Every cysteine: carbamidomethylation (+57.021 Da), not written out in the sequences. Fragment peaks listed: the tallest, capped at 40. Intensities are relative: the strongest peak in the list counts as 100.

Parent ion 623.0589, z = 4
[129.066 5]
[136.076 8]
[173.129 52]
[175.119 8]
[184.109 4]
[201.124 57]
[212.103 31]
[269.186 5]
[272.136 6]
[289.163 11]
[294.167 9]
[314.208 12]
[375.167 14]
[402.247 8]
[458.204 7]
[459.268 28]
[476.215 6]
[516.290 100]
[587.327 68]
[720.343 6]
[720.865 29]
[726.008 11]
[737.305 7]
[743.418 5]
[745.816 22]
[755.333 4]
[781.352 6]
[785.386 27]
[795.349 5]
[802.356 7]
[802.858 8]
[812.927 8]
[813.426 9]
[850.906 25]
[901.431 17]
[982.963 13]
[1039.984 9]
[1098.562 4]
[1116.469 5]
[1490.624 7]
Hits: {"SLLPNYTMEGERPEEGVAGGLNR": 0.99}
Modifications: none
Elemental formula: C105H169N31O37S
Calculated mass: 2488.2016 Da
Share of listed intensity explained: 84%
Bonds covered: 16 of 22
From protein: Ribosome quality control complex subunit TCF25 (TCF25, Q9BQ70)
Residues the ladder does not order: S1-L2, G10-R12, P13-E15, G16-V17
Fragment matches:
[129.066 5] int AG
[136.076 8] imm. Y
[173.129 52] a2
[175.119 8] y1
[184.109 4] int PN-CO
[201.124 57] b2
[212.103 31] int PN
[269.186 5] none
[272.136 6] y2-NH3
[289.163 11] y2
[294.167 9] y6^2+
[314.208 12] b3
[375.167 14] int PNY
[402.247 8] y3
[458.204 7] none
[459.268 28] y4
[476.215 6] int PNYT
[516.290 100] y5
[587.327 68] y6
[720.343 6] none
[720.865 29] y14^2+
[726.008 11] y20^3+
[737.305 7] none
[743.418 5] y8
[745.816 22] none
[755.333 4] none
[781.352 6] none
[785.386 27] y15^2+
[795.349 5] none
[802.356 7] none
[802.858 8] none
[812.927 8] none
[813.426 9] none
[850.906 25] y16^2+
[901.431 17] y17^2+
[982.963 13] y18^2+
[1039.984 9] y19^2+
[1098.562 4] y11
[1116.469 5] none
[1490.624 7] none

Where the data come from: This sample is of Homo sapiens origin. The protease used was trypsin. Fragmentation: HCD.